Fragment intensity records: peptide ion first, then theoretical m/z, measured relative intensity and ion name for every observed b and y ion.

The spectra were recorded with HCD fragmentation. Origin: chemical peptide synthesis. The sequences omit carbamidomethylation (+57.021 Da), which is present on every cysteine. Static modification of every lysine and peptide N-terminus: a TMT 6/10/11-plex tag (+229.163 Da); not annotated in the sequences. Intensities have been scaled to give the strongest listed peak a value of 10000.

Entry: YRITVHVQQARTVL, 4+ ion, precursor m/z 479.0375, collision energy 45
132.102: 2100 y1
231.170: 700 y2
275.171: 2400 b2(2+)
331.713: 300 b3(2+)
332.218: 200 y3
333.869: 300 b6(3+)
382.237: 5498 b4(2+)
393.234: 1000 b1
408.240: 300 y7(2+)
409.578: 400 b8(3+)
431.771: 3999 b5(2+)
488.319: 800 y4
500.301: 10000 b6(2+)
527.977: 400 b11(3+)
549.335: 1000 b2
549.835: 1400 b7(2+)
559.356: 2700 y5
613.864: 700 b8(2+)
662.419: 200 b3
677.893: 200 b9(2+)
687.415: 3301 y6
713.412: 200 b10(2+)
763.466: 1500 b4
815.473: 2300 y7
862.535: 2400 b5
914.542: 300 y8
999.594: 400 b6

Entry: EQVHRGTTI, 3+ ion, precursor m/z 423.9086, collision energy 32
132.102: 7466 y1
233.150: 1831 y2
342.693: 1409 y6(2+)
359.213: 4084 b1
362.203: 704 b4(2+)
440.254: 2817 b5(2+)
468.764: 986 b6(2+)
487.271: 10000 b2
519.288: 9575 b7(2+)
547.320: 5068 y5
569.812: 6899 b8(2+)
586.340: 3943 b3
684.379: 5635 y6
723.399: 986 b4

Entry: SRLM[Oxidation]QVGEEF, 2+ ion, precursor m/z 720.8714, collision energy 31
166.086: 3201 y1
295.129: 1400 y2
317.202: 400 b1
424.171: 400 y3
431.244: 1000 b5(2+)
473.303: 1200 b2
480.779: 1801 b6(2+)
481.193: 400 y4
509.289: 1200 b7(2+)
573.811: 7202 b8(2+)
580.261: 800 y5
586.387: 600 b3
638.332: 10000 b9(2+)
708.320: 400 y6
733.423: 800 b4
861.481: 800 b5
960.550: 800 b6
1017.571: 800 b7
1124.541: 200 y9
1146.614: 1400 b8
1275.656: 600 b9

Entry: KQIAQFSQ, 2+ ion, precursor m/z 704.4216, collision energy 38
147.076: 1700 y1
234.108: 1801 y2
381.177: 300 y3
450.308: 4500 b4(2+)
509.235: 100 y4
514.337: 10000 b5(2+)
587.428: 1000 b1
587.871: 2700 b6(2+)
631.387: 1600 b7(2+)
715.487: 1300 b2
828.571: 800 b3
899.608: 1100 b4
1027.666: 1000 b5
1174.735: 200 b6

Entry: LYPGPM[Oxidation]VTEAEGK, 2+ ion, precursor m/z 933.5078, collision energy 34
343.254: 6899 b1
376.276: 900 y1
433.297: 2500 y2
506.318: 10000 b2
562.340: 1000 y3
603.370: 200 b3
603.815: 400 y9(2+)
633.377: 1700 y4
660.392: 900 b4
680.853: 2900 y11(2+)
762.384: 1801 y12(2+)
863.467: 1899 y6
904.480: 100 b6
962.536: 700 y7
1003.548: 100 b7
1109.571: 100 y8
1206.624: 400 y9
1263.645: 300 y10
1304.676: 200 b10
1360.698: 1899 y11
1433.718: 100 b11

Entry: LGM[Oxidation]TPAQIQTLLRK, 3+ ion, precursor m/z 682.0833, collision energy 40
343.254: 1899 b1
376.276: 2300 y1
379.776: 300 y4(2+)
400.276: 1100 b2
430.300: 300 y5(2+)
494.329: 200 y6(2+)
532.377: 400 y2
547.311: 400 b3
550.871: 300 y7(2+)
614.901: 500 y8(2+)
645.461: 300 y3
648.359: 900 b4
650.419: 300 y9(2+)
698.945: 10000 y10(2+)
749.469: 1400 y11(2+)
758.545: 400 y4
816.449: 500 b6
851.498: 100 y13(2+)
859.593: 900 y5
944.507: 900 b7
987.651: 1400 y6
1057.591: 200 b8
1100.735: 1100 y7
1228.794: 600 y8
1299.831: 600 y9
1396.884: 2000 y10
1497.931: 200 y11

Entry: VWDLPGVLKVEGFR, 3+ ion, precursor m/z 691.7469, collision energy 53
175.119: 5098 y1
322.187: 500 y2
329.239: 6802 b1
379.209: 4099 y3
508.251: 700 y4
515.318: 1300 b2
607.320: 700 y5
630.345: 10000 b3
665.906: 200 y10(2+)
743.429: 1100 b4
840.482: 200 b5
897.503: 500 b6
964.578: 100 y6
996.572: 100 b7
1077.662: 200 y7
1233.752: 100 y9
1330.804: 300 y10

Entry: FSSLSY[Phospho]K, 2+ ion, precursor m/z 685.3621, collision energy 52
376.276: 6001 y1
377.239: 10000 b1
464.271: 9702 b2
551.303: 8599 b3
619.305: 1300 y2
664.387: 1801 b4
706.337: 1500 y3
751.419: 1400 b5

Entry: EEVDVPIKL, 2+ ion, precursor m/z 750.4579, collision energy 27
359.213: 1899 b1
488.255: 2500 b2
489.360: 1400 y2
587.324: 2000 b3
602.444: 200 y3
684.911: 7700 b8(2+)
699.497: 7598 y4
702.351: 10000 b4
798.565: 7402 y5
801.419: 5601 b5
913.592: 1500 y6
1011.556: 600 b7
1012.660: 1100 y7
1141.703: 900 y8

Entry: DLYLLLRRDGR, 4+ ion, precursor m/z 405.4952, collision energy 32
175.119: 700 y1
232.140: 4199 y2
252.138: 500 y4(2+)
258.156: 300 y6(3+)
295.851: 300 y7(3+)
333.545: 800 y8(3+)
345.197: 6499 b1
347.167: 500 y3
386.730: 600 y6(2+)
387.900: 600 y9(3+)
424.938: 400 b8(3+)
425.595: 3301 y10(3+)
443.272: 1300 y7(2+)
458.281: 10000 b2
463.280: 1000 b9(3+)
482.287: 600 b10(3+)
499.815: 1400 y8(2+)
581.346: 900 y9(2+)
621.345: 6001 b3
637.888: 400 y10(2+)
734.429: 1400 b4
847.513: 200 b5